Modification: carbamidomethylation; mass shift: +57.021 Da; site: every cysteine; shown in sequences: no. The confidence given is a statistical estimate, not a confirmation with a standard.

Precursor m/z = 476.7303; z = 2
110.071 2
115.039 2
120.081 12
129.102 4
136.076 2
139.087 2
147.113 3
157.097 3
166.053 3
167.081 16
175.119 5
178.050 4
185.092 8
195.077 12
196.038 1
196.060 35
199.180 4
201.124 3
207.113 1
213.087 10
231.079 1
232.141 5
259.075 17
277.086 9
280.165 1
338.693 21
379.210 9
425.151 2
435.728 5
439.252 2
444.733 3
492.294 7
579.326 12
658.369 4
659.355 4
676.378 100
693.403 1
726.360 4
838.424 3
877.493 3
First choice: EM[Oxidation]PSLFGR 99%
Mods: oxidation on M2
Precursor error: -2.5 ppm
Backbone bonds with an ion: 6 of 7
Precursor neutral mass: 951.446 Da
Stretches of unproven order: E1-M2
Labelled peaks:
| m/z | ion |
|---|---|
| 175.119 | y1 |
| 232.141 | y2 |
| 379.210 | y3 |
| 492.294 | y4 |
| 579.326 | y5 |
| 676.378 | y6 |
| 338.693 | y6++ |
| 277.086 | b2 |
| 658.369 | y6-H2O |
| 659.355 | y6-NH3 |
| 213.087 | b2-CH4SO |
| 259.075 | b2-H2O |
| 444.733 | parent-CH4SO++ |
| 157.097 | PS-CO internal |
| 167.081 | PS-H2O internal |
| 185.092 | PS internal |
| 201.124 | SL internal |
| 120.081 | imm. F |

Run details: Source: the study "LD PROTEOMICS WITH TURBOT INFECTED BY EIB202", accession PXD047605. The sample derives from Scophthalmus maximus. Conditions of this sample: material: liver lipid droplets; time: 48 hours post-injection; treatment: PBS injection (control). Digestion was done with trypsin. For these measurements the instrument was Q Exactive HF and fragmentation was done by HCD.